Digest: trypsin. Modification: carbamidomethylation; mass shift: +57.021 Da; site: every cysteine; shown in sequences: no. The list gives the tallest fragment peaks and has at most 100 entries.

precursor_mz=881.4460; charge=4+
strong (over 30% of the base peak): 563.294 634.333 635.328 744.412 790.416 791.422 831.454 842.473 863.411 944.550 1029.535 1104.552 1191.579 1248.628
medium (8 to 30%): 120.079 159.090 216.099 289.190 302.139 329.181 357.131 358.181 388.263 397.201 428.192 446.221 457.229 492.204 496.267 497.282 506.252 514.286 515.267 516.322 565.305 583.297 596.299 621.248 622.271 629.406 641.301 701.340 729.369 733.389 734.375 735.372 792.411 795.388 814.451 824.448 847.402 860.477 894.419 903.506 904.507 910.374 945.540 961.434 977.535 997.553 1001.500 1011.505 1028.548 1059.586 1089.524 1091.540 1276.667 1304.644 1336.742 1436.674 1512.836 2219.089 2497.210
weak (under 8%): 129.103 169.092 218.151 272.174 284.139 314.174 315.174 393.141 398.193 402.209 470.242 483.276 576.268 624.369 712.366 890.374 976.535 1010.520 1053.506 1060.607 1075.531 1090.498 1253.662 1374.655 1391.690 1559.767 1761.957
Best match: LAETVSQLWPALQELAHCGNLSCLSDLQVAAK, probable
Mass error: -2.8 ppm; Cleavages seen: 15 of 31; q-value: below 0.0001; Neutral mass: 3521.755 Da; Order not shown by the fragments: L1-E3, T4-V5, S6-Q7, P10-N20, Q28-V29, A31-K32
Peak assignments:
mz,ion
129.103,y1-H2O
159.090,Imm-W
218.151,y2
289.190,y3
314.174,b3
329.181,SQL internal
397.201,b4-H2O
514.286,b5
515.267,SQLW internal
516.322,y5
596.299,y11 2+
629.406,y6
729.369,b7
744.412,y7
824.448,b8-H2O
831.454,y8
842.473,b8
944.550,y9
1010.520,b9-H2O
1011.505,b9-NH3
1028.548,b9
1104.552,y10
1559.767,b28-NH3 2+
2219.089,b20